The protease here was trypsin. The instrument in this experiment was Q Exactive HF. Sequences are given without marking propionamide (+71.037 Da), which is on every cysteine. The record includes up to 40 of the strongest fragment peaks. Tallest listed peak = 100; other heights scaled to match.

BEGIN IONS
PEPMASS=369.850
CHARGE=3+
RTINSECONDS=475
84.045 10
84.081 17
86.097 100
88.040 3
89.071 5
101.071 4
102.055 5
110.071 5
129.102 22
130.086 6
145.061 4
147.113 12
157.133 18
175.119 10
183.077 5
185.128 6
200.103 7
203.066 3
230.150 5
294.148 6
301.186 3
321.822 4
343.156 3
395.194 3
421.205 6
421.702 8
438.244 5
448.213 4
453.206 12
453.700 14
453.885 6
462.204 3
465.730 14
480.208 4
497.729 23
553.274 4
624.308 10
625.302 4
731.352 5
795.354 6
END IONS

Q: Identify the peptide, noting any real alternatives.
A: {"LAQDKEEM(+15.99)K": "99%"}

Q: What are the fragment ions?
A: 147.11 = y1, 294.15 = y2, 795.35 = y6, 497.73 = y8++, 185.13 = b2, 129.10 = y1-H2O, 130.09 = y1-NH3, 230.15 = y2-CH4SO, 731.35 = y6-CH4SO, 453.21 = y7-H2O++, 453.70 = y7-NH3++, 465.73 = y8-CH4SO++, 157.13 = a2, 200.10 = int. AQ, 84.05 = immonium E-H2O, 84.08 = immonium K-NH3, 86.10 = immonium L/I, 88.04 = immonium D, 101.07 = immonium Q, 102.06 = immonium E

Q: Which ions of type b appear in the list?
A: b2.